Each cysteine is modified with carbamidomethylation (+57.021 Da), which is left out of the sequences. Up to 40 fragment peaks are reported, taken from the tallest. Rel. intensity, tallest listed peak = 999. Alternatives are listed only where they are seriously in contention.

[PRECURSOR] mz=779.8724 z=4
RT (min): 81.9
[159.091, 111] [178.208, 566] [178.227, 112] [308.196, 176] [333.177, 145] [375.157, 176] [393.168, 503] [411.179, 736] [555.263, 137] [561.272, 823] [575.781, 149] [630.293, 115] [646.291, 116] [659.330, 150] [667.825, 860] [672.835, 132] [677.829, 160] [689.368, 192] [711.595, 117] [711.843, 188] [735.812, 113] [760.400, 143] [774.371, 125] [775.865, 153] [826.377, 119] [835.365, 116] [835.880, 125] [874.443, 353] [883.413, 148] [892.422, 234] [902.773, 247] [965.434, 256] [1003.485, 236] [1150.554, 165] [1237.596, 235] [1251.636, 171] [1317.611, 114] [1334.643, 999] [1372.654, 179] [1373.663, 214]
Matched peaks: 333.18 = y3, 561.27 = y5, 689.37 = y6, 760.40 = y7, 874.44 = y8, 1003.49 = y9, 1150.55 = y10, 575.78 = y10(2+), 1237.60 = y11, 1334.64 = y12, 667.83 = y12(2+), 902.77 = y24(3+), 711.60 = y25(4+), 411.18 = b3, 965.43 = b8, 835.37 = b14(2+), 1317.61 = y12-NH3, 393.17 = b3-H2O, 646.29 = b11-H2O(2+), 826.38 = b14-H2O(2+), 883.41 = b15-NH3(2+), 555.26 = int. PPSCI, 159.09 = immonium W, 711.84 = y25(4+) M+1
Leading candidate: WSHPPSCIKTDCLSLPSFENAKPMGEK
Assignment confidence: 90%
Formula: C136H210N36O42S3
Backbone bonds with an ion: 13 of 26
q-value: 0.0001
Neutral mass: 3115.460 Da

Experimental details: The sample is from Macaca mulatta. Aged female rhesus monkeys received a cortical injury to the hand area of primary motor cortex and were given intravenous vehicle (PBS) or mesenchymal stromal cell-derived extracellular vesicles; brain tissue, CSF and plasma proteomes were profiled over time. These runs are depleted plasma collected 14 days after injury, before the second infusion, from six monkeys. The sample was digested using trypsin. Acquisition: HCD on Orbitrap Fusion Lumos.